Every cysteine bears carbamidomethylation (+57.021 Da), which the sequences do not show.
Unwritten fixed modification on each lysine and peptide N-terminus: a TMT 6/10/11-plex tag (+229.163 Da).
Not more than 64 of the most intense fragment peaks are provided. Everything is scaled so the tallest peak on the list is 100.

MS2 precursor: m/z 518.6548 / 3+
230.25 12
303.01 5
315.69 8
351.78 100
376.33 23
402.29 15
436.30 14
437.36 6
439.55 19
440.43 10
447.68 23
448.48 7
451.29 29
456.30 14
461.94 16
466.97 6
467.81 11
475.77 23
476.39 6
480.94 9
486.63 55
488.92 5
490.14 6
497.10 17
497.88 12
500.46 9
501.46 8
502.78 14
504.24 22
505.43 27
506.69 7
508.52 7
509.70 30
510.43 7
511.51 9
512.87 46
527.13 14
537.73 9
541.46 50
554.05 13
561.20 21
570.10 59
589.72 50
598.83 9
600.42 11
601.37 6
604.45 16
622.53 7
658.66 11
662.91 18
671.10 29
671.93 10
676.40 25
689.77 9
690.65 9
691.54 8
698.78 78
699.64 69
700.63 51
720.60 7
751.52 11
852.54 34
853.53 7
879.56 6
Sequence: KDTFVEK
P(correct): 99%
Theoretical neutral mass: 1552.9433 Da | Error: -0.5 ppm | Explained intensity: 27% | Backbone bonds with an ion: 5 of 6 | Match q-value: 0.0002 | Source protein: Intermembrane lipid transfer protein VPS13C (VPS13C, Q709C8) | Protein positions: 179-185 | Protein's organism: Homo sapiens | Order not shown by the fragments: K1-D2
Annotated peaks:
m/z 303.01: y3++
m/z 351.78: b2++
m/z 376.33: y1+ or y4++
m/z 402.29: b3++
m/z 466.97: b4-H2O++
m/z 505.43: y2+
m/z 512.87: prec-H2O+++
m/z 589.72: b6++
m/z 604.45: y3+
m/z 751.52: y4+
m/z 852.54: y5+
m/z 853.53: y5+ M+1

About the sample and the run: The sample was sourced from Homo sapiens. Enzyme: trypsin. The mass spectrometer used was Orbitrap Fusion Lumos, with CID as the fragmentation method. Low-resolution MS/MS; allow 0.5 m/z on fragment masses.